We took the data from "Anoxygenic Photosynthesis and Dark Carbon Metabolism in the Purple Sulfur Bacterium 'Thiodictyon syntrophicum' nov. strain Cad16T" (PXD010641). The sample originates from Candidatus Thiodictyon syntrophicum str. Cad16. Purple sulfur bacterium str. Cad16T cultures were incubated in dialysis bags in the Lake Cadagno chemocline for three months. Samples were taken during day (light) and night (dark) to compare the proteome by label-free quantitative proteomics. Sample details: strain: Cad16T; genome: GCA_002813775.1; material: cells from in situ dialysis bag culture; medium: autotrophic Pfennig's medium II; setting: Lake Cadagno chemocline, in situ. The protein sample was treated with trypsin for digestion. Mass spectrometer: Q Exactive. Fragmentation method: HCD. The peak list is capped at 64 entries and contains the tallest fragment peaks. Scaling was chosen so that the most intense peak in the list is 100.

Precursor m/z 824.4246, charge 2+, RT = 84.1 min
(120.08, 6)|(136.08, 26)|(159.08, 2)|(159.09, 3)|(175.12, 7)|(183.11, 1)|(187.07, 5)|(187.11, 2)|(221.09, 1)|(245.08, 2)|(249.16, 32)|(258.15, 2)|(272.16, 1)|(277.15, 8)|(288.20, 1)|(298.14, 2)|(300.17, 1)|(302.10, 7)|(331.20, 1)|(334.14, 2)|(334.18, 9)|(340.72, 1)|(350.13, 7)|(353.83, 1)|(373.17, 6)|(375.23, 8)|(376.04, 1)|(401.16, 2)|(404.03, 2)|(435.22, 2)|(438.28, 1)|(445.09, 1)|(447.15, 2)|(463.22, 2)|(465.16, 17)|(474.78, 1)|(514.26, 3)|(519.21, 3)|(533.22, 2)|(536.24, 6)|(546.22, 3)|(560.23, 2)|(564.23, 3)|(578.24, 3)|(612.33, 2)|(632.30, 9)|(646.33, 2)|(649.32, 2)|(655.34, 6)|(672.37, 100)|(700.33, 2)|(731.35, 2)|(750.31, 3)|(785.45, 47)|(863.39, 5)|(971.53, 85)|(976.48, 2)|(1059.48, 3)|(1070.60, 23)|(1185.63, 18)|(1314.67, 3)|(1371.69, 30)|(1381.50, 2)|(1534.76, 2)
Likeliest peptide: IYGEDVWLPAESLR
Conf.: almost certain
Runners-up: -
Precursor error: +2.6 ppm; Matched intensity: 86%; Bond coverage: 11 of 13; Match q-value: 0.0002; Protein match: Isocitrate dehydrogenase [NADP] (THSYN_03915, A0A2K8U3R7); Taxon: Candidatus Thiodictyon; Observed mass: 1646.835 Da; Order not fixed by the main ion series: P9-E11
Peak assignments:
mz,ion
136.08,imm(Y)
159.08,int. GE-28
159.09,imm(W)
175.12,y1
187.07,int. GE
221.09,int. YG
245.08,int. ED
249.16,a2
277.15,b2
288.20,y2
298.14,int. PAE
300.17,int. WL
302.10,int. GED
334.18,b3
350.13,int. YGE
375.23,y3
401.16,int. GEDV
435.22,a4
463.22,b4
465.16,int. YGED
514.26,int. DVWL
560.23,b5-18
578.24,b5
655.34,y6-17
672.37,y6
785.45,y7
863.39,b7
971.53,y8
976.48,b8
1070.60,y9
1185.63,y10
1314.67,y11
1371.69,y12
1534.76,y13